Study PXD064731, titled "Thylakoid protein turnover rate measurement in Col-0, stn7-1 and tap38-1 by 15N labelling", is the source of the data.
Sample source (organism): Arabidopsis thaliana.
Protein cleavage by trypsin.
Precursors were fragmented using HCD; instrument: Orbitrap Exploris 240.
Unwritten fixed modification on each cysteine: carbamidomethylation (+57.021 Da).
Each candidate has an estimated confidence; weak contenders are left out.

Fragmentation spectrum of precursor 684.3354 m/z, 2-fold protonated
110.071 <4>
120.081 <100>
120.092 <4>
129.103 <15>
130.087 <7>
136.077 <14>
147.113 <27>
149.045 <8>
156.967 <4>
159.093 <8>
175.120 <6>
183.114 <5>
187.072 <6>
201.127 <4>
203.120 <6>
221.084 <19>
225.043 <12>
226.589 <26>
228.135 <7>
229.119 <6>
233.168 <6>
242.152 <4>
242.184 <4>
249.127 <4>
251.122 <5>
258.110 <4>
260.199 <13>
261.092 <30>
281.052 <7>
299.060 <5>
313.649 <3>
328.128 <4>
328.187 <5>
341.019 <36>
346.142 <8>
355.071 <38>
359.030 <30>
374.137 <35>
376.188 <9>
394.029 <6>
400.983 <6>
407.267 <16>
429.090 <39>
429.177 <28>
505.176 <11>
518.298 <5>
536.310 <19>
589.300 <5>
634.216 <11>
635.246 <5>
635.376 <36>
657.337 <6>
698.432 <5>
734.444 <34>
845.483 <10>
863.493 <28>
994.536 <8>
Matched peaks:
- 147.113: y1
- 260.199: y2
- 407.267: y3
- 536.310: y4
- 635.376: y5
- 734.444: y6
- 863.493: y7
- 994.536: y8
- 374.137: b3
- 505.176: b4
- 634.216: b5
- 129.103: y1-H2O
- 130.087: y1-NH3
- 518.298: y4-H2O
- 845.483: y7-H2O
- 346.142: a3
- 229.119: EV internal
- 261.092: ME internal
- 328.187: EVV internal
- 376.188: VEF internal
- 120.081: imm(F)
Possible sequences:
#1 [Gln->pyro-Glu]-QDFMEVVEFLK | almost certain, 99%
Mods: cyclisation to pyroglutamate on the N-terminus
Chemical formula: C64H94N12O19S
Mass error: +6.1 ppm
Cleavages seen: 8 of 10
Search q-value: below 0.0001
Neutral mass: 1366.656 Da